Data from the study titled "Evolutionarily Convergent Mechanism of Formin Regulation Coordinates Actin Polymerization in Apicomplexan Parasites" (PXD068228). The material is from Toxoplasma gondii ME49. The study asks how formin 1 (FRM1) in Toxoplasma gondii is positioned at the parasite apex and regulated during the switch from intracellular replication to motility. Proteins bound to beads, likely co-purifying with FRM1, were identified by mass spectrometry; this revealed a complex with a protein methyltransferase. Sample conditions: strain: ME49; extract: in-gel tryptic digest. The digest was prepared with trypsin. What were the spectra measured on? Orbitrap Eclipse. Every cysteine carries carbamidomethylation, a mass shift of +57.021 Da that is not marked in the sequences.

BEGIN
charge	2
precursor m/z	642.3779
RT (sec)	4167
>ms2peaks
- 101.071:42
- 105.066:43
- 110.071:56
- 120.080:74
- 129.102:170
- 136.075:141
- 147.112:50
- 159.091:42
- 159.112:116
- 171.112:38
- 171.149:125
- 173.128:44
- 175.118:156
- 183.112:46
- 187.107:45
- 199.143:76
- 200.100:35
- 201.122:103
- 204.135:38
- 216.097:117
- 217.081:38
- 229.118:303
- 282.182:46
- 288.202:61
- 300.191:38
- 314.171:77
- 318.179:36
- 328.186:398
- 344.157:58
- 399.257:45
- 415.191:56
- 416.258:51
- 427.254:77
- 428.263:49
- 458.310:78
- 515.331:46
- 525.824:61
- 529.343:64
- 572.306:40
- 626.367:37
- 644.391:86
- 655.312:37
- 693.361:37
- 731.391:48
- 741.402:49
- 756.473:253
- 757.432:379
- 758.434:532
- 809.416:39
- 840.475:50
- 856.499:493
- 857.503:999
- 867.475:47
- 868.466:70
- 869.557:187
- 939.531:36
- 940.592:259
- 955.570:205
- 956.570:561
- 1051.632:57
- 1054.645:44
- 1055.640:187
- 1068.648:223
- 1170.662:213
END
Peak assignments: 175.118 -> y1 +R | 416.258 -> y3 +LQ | 515.331 -> y4 +V | 756.473 -> y6 +LQ | 869.557 -> y7 +L | 940.592 -> y8 +A | 1068.648 -> y9 +Q | 216.097 -> b2 +SQ | 344.157 -> b3 +Q | 415.191 -> b4 +A | 626.367 -> y5-NH3 | 1051.632 -> y9-NH3 | 101.071 -> immonium Q
Candidates:
1. SQQALLQVLQR (near certain, 98%)
Mods: none
Molecular formula: C55H98N18O17
Mass error: +4.3 ppm
Explained intensity: 19%
Protein: Transmembrane protein (TGME49_287270, A0A125YH90)
Protein's organism: Toxoplasma gondii
Observed mass: 1282.741 Da
Order not shown by the fragments: S1-Q2, L6-Q7, L9-Q10